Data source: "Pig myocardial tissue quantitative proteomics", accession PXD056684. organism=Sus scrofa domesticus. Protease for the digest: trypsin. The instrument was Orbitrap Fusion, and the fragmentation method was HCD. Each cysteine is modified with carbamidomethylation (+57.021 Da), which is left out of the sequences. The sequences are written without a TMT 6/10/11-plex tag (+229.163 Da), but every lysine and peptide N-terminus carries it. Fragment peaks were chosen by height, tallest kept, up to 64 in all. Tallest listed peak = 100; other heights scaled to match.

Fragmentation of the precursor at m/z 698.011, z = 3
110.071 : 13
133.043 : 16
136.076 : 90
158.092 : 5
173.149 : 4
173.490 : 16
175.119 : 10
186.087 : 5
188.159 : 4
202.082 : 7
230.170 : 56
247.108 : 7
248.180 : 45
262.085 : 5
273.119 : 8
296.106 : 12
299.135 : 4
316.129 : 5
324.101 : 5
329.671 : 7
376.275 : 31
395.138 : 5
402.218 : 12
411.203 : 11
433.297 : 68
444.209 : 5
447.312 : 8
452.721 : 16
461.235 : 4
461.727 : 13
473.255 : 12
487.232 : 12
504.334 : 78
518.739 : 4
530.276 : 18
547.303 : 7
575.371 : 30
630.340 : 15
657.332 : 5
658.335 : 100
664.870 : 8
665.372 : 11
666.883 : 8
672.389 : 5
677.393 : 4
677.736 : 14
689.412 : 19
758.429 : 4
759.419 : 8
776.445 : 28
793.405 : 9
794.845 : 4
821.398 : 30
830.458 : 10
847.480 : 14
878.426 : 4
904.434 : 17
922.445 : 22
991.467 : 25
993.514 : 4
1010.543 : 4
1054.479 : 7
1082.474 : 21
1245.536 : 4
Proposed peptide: GDAGQYTCYASNAAGK
Confidence: 99%
PTMs: only the fixed ones | Theoretical neutral mass: 2091.0097 Da | Residues the ladder does not order: G1-D2
Matched peaks: b5 = 658.335; imm Y = 136.076; y3 = 504.334; y2 = 433.297; intact tag = 230.170; y1 = 376.275; y4 = 575.371; b6 = 821.398; y6 = 776.445; b7 = 922.445; b8 = 1082.474; y5 = 689.412; b4 = 530.276; b7-H2O = 904.434; imm C(cam) = 133.043; a5 = 630.340; y7 = 847.480; int(CY-CO) = 296.106; b2 = 402.218; b3 = 473.255; y7-NH3 = 830.458; a6 = 793.405; y6-NH3 = 759.419; int(ASN) = 273.119; a8 = 1054.479; int(SN) = 202.082; int(TC) = 262.085; y5-NH3 = 672.389; int(CYA) = 395.138; int(GQ) = 186.087; int(CY) = 324.101; int(GQ-CO) = 158.092; y6-H2O = 758.429; b9 = 1245.536; y8 = 1010.543; y8-NH3 = 993.514